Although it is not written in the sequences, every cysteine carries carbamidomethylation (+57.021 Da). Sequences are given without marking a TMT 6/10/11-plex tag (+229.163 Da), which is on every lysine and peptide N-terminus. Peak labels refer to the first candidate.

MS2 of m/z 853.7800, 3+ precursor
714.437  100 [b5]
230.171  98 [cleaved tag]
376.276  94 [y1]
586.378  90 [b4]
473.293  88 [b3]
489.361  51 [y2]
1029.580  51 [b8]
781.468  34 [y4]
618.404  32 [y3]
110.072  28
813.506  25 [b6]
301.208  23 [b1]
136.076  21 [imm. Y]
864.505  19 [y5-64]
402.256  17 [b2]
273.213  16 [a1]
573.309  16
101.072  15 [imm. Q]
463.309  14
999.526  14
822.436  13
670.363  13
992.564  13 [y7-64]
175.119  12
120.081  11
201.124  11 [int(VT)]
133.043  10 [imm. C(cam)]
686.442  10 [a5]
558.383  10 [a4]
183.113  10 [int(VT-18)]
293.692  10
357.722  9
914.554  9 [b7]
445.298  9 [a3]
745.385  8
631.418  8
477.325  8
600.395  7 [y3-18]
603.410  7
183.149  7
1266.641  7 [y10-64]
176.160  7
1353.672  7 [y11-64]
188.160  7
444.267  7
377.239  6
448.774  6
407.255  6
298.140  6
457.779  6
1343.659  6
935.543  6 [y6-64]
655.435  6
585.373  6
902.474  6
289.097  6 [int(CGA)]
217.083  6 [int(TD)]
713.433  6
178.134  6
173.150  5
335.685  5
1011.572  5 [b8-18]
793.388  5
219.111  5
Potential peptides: {"ATAIQVTDISGGCGAM(+15.99)YEIK": 0.99}
Modifications: oxidation on M16
Chemical formula: C104[13C]8H185N25[15N]2O36S2
Calculated mass: 2558.3126 Da
Mass error: +2.2 ppm
Share of listed intensity explained: 76%
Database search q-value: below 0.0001
Protein match: BolA-like protein 3 (Bola3, Q8CEI1)
Residues: 50-69
Organism: Mus musculus
Measured neutral mass: 2558.318 Da

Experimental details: Taxonomy: Mus musculus. Sample details: material: skeletal muscle. Proteolysis: trypsin. Spectrometer: Q Exactive HF.